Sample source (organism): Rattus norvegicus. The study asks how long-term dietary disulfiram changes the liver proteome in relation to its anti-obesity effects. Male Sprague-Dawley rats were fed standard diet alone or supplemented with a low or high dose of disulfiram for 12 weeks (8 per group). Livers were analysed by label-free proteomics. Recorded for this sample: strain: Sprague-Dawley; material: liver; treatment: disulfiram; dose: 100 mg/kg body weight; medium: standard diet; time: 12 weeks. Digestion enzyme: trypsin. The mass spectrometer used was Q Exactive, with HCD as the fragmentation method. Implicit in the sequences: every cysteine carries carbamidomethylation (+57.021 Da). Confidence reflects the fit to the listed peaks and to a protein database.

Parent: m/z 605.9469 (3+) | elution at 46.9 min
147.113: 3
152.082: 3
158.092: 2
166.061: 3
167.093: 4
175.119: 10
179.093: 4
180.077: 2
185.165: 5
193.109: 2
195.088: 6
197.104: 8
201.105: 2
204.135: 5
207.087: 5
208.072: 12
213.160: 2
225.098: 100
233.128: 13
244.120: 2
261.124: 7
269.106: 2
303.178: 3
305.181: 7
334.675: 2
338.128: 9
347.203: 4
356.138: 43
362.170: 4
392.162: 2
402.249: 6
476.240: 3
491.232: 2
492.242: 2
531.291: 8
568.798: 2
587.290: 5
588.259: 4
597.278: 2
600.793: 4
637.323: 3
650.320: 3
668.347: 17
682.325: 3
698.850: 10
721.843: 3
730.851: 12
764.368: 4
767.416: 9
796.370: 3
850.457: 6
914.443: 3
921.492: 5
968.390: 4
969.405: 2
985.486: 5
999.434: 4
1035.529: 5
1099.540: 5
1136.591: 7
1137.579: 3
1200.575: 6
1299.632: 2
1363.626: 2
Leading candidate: SHMPYTNAM[+15.9949]VHEVQR, 0.99
Mods: oxidation on M9 | Matched intensity: 74% | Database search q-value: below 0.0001 | Source protein: Cytochrome P450 2C13, male-specific (Cyp2c13, P20814) | Residues: 343-357 | Precursor neutral mass: 1814.819 Da
Fragment matches:
147.113: 3 (unknown)
152.082: 3 (unknown)
158.092: 2 (y1-NH3)
166.061: 3 (unknown)
167.093: 4 (unknown)
175.119: 10 (y1)
179.093: 4 (unknown)
180.077: 2 (unknown)
185.165: 5 (unknown)
193.109: 2 (unknown)
195.088: 6 (unknown)
197.104: 8 (a2)
201.105: 2 (unknown)
204.135: 5 (unknown)
207.087: 5 (b2-H2O)
208.072: 12 (unknown)
213.160: 2 (unknown)
225.098: 100 (b2)
233.128: 13 (internal PY-CO)
244.120: 2 (unknown)
261.124: 7 (internal PY)
269.106: 2 (internal HM)
303.178: 3 (y2)
305.181: 7 (unknown)
334.675: 2 (y5++)
338.128: 9 (b3-H2O)
347.203: 4 (unknown)
356.138: 43 (b3)
362.170: 4 (internal PYT)
392.162: 2 (internal MPY)
402.249: 6 (y3)
476.240: 3 (unknown)
491.232: 2 (unknown)
492.242: 2 (unknown)
531.291: 8 (y4)
568.798: 2 (y10-CH4SO++)
587.290: 5 (unknown)
588.259: 4 (unknown)
597.278: 2 (unknown)
600.793: 4 (y10++)
637.323: 3 (unknown)
650.320: 3 (unknown)
668.347: 17 (y5)
682.325: 3 (y11++)
698.850: 10 (y12-CH4SO++)
721.843: 3 (y12-H2O++)
730.851: 12 (y12++)
764.368: 4 (y13-CH4SO++)
767.416: 9 (y6)
796.370: 3 (y13++)
850.457: 6 (y7-CH4SO)
914.443: 3 (y7)
921.492: 5 (y8-CH4SO)
968.390: 4 (unknown)
969.405: 2 (unknown)
985.486: 5 (y8)
999.434: 4 (unknown)
1035.529: 5 (y9-CH4SO)
1099.540: 5 (y9)
1136.591: 7 (unknown)
1137.579: 3 (unknown)
1200.575: 6 (y10)
1299.632: 2 (unknown)
1363.626: 2 (unknown)